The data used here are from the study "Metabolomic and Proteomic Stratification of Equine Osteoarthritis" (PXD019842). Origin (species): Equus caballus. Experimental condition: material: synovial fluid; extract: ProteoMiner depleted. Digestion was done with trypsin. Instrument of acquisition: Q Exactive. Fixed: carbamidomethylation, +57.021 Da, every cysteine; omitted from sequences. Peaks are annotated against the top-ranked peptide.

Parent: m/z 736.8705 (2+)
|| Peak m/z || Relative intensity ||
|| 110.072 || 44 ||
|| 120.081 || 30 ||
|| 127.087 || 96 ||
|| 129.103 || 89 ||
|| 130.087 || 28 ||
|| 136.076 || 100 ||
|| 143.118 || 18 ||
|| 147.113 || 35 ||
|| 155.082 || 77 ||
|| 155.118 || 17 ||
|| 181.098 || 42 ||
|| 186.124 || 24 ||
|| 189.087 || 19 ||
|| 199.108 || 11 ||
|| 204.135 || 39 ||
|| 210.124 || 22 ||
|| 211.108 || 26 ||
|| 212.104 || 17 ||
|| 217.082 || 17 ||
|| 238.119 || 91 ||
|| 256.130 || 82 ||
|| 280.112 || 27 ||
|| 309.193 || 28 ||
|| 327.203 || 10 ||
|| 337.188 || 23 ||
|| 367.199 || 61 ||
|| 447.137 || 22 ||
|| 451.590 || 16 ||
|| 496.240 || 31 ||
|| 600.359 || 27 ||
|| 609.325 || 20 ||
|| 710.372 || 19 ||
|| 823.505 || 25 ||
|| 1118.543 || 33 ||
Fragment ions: 136.076 [imm(Y)], 127.087 [a2], 238.119 [b3-H2O], 129.103 [y1-H2O], 256.130 [b3], 155.082 [b2], 367.199 [y3], 181.098 [internal-PT-H2O], 204.135 [y2], 147.113 [y1], 1118.543 [y10], 496.240 [y4], 130.087 [y1-NH3], 186.124 [y2-H2O], 337.188 [b4-H2O], 609.325 [y5], 710.372 [y6], 199.108 [internal-PT]
Peptide matches:
  GPTVSASYTLEYGK (confidence 0.99)
Mods: none | Precursor mass error: +4.7 ppm | Bonds covered: 9 of 13 | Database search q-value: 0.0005 | Organism: Equus caballus | Precursor neutral mass: 1471.726 Da | Order not shown by the fragments: G1-P2, S5-Y8